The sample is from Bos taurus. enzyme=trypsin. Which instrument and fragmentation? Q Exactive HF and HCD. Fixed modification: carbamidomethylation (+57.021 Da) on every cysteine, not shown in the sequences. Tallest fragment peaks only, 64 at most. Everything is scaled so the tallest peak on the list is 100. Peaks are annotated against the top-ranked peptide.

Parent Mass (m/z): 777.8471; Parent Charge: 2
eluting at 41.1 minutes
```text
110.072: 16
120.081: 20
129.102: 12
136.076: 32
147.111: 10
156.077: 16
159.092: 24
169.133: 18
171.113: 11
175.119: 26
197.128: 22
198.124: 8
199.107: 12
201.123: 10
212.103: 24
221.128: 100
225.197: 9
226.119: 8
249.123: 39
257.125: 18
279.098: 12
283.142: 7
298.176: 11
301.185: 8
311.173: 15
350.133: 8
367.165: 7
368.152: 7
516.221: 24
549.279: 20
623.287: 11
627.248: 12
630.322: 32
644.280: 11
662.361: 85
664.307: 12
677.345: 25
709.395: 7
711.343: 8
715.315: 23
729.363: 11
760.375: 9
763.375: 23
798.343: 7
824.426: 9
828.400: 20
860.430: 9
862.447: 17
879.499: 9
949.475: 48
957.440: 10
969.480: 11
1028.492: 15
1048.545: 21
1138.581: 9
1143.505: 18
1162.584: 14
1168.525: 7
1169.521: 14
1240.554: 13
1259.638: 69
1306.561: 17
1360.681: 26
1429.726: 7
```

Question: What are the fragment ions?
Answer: y1 at 156.077, y2 at 257.125, y4 at 516.221, y5 at 644.280, y6 at 715.315, y7 at 828.400, y8 at 957.440, y9 at 1028.492, y10 at 1143.505, y11 at 1306.561, b2 at 249.123, y3-H2O at 367.165, y3-NH3 at 368.152, y5-NH3 at 627.248, a2 at 221.128, YDA internal at 350.133, imm H at 110.072, imm F at 120.081, imm Y at 136.076

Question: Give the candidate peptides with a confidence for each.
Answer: TFYDAELAQMQTH
Confidence: 99%